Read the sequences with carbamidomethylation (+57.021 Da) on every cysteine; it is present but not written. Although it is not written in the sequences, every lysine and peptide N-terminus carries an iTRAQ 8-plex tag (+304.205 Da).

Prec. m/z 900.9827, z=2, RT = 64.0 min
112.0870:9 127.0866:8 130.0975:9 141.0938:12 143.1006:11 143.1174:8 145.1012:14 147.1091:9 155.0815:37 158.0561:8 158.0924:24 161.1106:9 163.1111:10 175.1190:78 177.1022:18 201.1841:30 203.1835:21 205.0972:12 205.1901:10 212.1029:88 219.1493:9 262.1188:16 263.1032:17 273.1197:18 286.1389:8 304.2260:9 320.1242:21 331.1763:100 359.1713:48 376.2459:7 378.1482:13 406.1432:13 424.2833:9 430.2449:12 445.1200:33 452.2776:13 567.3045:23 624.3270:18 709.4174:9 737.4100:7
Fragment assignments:
112.0870,Imm-R-NH3
158.0924,y1-NH3
175.1190,y1
212.1029,int PGG
262.1188,int GGF
273.1197,y2-NH3
286.1389,int DGL
359.1713,int GFPG
424.2833,a1
452.2776,b1
567.3045,b2
624.3270,b3
709.4174,a4
737.4100,b4
Leading candidate: FDGLLGFPGGFVDR (confidence 90%)
Elemental formula: C78[13C]7H125N20[15N]O22 | Precursor error: -0.3 ppm | Backbone bonds with an ion: 5 of 13 | Order not shown by the fragments: L5-D13

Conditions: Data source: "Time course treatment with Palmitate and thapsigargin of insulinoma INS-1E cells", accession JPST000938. Source organism: Rattus rattus. Experimental condition: material: INS-1E insulinoma cells; strain: INS-1E. Protein cleavage by trypsin. MS2 spectra: HCD, acquired on LTQ Orbitrap Velos.